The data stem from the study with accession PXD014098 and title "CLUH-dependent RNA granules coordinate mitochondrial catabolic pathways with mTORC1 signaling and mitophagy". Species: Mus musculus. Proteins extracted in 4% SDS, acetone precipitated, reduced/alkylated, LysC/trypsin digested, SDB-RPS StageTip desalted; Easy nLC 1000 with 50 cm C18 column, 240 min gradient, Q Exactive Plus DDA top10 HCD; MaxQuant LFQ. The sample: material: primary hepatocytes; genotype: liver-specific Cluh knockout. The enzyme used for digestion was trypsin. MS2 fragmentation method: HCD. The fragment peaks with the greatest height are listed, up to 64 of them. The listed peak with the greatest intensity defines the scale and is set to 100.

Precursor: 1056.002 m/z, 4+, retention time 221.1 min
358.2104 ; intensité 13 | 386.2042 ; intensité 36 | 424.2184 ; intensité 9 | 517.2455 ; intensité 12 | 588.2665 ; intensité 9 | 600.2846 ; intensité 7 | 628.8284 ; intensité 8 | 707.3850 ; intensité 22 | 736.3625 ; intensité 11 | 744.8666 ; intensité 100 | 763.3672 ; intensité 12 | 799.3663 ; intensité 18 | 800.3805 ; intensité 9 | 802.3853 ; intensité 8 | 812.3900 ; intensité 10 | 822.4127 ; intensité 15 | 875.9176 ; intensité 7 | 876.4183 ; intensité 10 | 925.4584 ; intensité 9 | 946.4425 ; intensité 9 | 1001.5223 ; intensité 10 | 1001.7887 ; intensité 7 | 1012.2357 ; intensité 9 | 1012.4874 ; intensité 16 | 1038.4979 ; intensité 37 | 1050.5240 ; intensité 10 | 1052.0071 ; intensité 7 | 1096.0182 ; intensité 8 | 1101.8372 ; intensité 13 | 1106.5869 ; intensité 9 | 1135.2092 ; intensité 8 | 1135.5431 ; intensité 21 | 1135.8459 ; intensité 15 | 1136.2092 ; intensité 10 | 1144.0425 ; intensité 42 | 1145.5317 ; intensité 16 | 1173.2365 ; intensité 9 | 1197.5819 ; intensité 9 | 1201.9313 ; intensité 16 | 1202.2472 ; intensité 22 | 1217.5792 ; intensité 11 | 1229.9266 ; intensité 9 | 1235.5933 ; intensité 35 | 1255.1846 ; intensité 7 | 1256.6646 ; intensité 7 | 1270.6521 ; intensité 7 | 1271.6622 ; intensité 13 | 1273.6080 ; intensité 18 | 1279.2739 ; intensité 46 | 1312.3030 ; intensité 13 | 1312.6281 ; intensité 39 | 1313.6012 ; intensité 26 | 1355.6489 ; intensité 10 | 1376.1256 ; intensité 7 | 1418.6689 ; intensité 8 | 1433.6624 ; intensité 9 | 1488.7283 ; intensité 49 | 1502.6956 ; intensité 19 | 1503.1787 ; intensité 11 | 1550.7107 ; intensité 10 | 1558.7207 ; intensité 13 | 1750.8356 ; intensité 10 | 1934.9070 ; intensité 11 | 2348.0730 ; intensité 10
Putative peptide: GTQVMTSLTSVLHDSTEFPNPEVFDPGHFLDDNGNFKK
Chance of being right: 99%
Mods: none
Calculated mass: 4219.9797 Da
Bonds covered: 19 of 37
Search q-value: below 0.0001
Observed mass: 4219.979 Da
Stretches of unproven order: G1-Q3, T6-L8, T9-V11, S15-E17, P19-N20, P21-E22, P26-H28, L30-D31, N33-K38
Annotated peaks: {"358.2104": "a4", "386.2042": "b4", "517.2455": "b5", "588.2665": "int. PEVFD", "600.2846": "b6-H2O", "707.3850": "y6", "736.3625": "y13-NH3²⁺", "744.8666": "y13²⁺", "802.3853": "y14²⁺", "822.4127": "y7", "875.9176": "y15²⁺", "876.4183": "y15²⁺ isotope", "925.4584": "y16²⁺", "1001.7887": "y26³⁺", "1038.4979": "y18²⁺", "1050.5240": "y9", "1135.2092": "y30³⁺", "1135.5431": "y20-NH3²⁺", "1144.0425": "y20²⁺", "1197.5819": "y10", "1217.5792": "y21²⁺", "1235.5933": "y33³⁺", "1273.6080": "y22-NH3²⁺", "1279.2739": "y34³⁺", "1312.3030": "y35³⁺", "1312.6281": "y35³⁺ isotope", "1376.1256": "y24²⁺", "1433.6624": "y25²⁺", "1488.7283": "y13", "1558.7207": "y27²⁺", "1750.8356": "y15", "1934.9070": "b18"}